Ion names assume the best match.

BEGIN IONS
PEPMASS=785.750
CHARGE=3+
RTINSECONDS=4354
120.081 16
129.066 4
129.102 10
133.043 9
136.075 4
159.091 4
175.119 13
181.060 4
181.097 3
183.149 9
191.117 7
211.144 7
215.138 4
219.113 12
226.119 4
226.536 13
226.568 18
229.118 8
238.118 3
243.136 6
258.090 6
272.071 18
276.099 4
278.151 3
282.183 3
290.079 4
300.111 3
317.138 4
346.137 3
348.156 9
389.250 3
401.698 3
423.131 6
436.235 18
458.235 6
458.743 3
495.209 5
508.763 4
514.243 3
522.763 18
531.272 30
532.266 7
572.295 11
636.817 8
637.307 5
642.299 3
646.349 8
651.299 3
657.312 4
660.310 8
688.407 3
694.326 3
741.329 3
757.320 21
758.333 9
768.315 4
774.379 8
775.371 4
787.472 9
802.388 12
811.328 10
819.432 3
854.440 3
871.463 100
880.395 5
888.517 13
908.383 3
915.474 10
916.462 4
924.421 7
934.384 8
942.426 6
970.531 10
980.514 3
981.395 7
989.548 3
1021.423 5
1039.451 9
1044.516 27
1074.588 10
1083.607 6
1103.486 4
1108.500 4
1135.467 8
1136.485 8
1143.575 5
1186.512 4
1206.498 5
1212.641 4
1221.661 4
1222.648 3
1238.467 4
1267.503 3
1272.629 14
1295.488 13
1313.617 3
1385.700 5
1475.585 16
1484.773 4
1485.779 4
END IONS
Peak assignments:
y1 +R 175.12
y6 646.35
y8 +PQ 871.46
y8++ 436.24
y9 +V 970.53
y10 +L 1083.61
y11 +E 1212.64
b7 802.39
b7++ 401.70
b8 +L 915.47
b8++ 458.24
b9 +E 1044.52
b9++ 522.76
b10 +V 1143.58
b10++ 572.30
b11 +E 1272.63
b11++ 636.82
b12 +L 1385.70
b13 +V 1484.77
y8-NH3 854.44
b9-CH4SO 980.51
b9-NH3++ 514.24
b13 isotope 1485.78
Matches: {"RQM(ox)IAGELEVELVPQGTLAER": "fairly confident"}
Modifications: oxidation on M3
Elemental formula: C100H171N29O34S
Calculated mass: 2354.2264 Da
Share of listed intensity explained: 36%
Backbone bonds with an ion: 9 of 20
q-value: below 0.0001
From protein: 3-oxoacid CoA-transferase, A subunit (Ferpe_0536, H9UAY1)
Neutral mass: 2354.228 Da
Stretches of unproven order: R1-E7, P14-Q15, G16-E20

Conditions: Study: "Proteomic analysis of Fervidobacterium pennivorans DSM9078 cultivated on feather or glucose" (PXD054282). Species sampled: Fervidobacterium pennivorans DSM 9078. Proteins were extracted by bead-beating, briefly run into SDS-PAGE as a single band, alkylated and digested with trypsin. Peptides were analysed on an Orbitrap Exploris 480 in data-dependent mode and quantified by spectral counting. Sample conditions: strain: DSM 9078; genome: CP003260. Enzyme: trypsin. Tandem mass spectra were obtained on Orbitrap Exploris 480.